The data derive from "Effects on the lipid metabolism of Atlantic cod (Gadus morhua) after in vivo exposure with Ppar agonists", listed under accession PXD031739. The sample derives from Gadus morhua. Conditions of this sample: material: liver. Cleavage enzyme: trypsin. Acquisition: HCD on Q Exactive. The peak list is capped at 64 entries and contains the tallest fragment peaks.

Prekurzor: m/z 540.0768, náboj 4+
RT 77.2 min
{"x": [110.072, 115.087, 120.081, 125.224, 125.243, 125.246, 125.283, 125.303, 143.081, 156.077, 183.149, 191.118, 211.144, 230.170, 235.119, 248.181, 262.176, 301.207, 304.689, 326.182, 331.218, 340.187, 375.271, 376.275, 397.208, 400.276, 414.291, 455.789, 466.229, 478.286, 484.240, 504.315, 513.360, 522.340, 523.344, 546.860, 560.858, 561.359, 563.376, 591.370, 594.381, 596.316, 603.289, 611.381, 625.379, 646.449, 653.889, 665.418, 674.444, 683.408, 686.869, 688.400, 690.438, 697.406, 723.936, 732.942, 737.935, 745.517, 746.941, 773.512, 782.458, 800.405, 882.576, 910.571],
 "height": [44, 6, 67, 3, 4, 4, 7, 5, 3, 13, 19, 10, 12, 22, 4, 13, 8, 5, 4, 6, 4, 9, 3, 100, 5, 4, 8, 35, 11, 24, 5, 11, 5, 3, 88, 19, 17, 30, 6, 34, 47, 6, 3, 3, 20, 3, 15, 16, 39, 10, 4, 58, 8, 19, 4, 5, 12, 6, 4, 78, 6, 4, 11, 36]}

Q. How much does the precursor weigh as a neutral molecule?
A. The value is 2156.278 Da, the product of (m/z − 1.00728) and 4.

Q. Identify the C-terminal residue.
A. Lysine (K)

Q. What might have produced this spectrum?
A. (tmt)-ALFLVHPIEGSVAAFK(tmt), probability 99%

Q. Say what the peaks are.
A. 110.072 imm H; 115.087 internal AA-CO; 120.081 imm F; 143.081 internal AA; 183.149 internal PI-CO; 211.144 internal PI; 230.170 cleaved tag; 235.119 internal HP; 262.176 y2++; 301.207 b1; 340.187 internal PIE; 376.275 y1; 397.208 internal PIEG; 414.291 b2; 455.789 b6++; 484.240 internal PIEGS; 504.315 b7++; 523.344 y2; 560.858 b8++; 561.359 b3; 594.381 y3; 625.379 b9++; 646.449 a4; 653.889 b10++; 665.418 y4; 674.444 b4; 688.400 b11-H2O++; 697.406 b11++; 737.935 b12-H2O++; 745.517 a5; 746.941 b12++; 773.512 b5; 782.458 b13++; 882.576 a6; 910.571 b6

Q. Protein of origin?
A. Fatty acid synthase (A0A8C5A6L5), residues 2271 to 2286; the same sequence is also encoded elsewhere (other genes: 9).